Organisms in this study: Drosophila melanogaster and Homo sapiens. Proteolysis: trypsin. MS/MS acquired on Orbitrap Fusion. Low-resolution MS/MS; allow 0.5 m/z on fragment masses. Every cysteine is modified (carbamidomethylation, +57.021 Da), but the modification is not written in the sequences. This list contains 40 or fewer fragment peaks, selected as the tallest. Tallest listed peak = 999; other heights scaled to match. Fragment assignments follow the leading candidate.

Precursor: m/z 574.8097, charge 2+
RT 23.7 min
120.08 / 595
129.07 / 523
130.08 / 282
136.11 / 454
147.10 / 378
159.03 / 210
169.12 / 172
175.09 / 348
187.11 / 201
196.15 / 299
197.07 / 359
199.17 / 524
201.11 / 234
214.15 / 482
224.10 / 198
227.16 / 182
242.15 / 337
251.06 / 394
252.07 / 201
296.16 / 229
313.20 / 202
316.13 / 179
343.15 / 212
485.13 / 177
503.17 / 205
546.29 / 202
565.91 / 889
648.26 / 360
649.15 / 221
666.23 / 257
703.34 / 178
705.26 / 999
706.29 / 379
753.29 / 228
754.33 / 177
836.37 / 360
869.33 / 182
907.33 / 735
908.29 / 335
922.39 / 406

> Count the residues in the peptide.
It contains 11 residues.

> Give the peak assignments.
- imm(F), 120.08
- y1-H2O, 129.07
- y1, 147.10
- a2, 214.15
- b2-H2O, 224.10
- b2, 242.15
- b3-NH3, 296.16
- b3, 313.20
- precursor-H2O(2+), 565.91
- y6, 648.26
- y7, 705.26
- y7 iso1, 706.29
- y8, 836.37
- y9, 907.33
- y9 iso1, 908.29

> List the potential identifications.
QLAMGPGFSLK - near certain, 99%

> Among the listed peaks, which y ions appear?
y1, y6, y7, y8 and y9.

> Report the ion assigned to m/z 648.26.
Peak at m/z 648.26, assigned y6: the last 6 residues (PGFSLK), charge 1+.

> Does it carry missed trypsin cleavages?
No.

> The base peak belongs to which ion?
Ion y7 is the peak at m/z 705.26: the last 7 residues (GPGFSLK), charge 1+.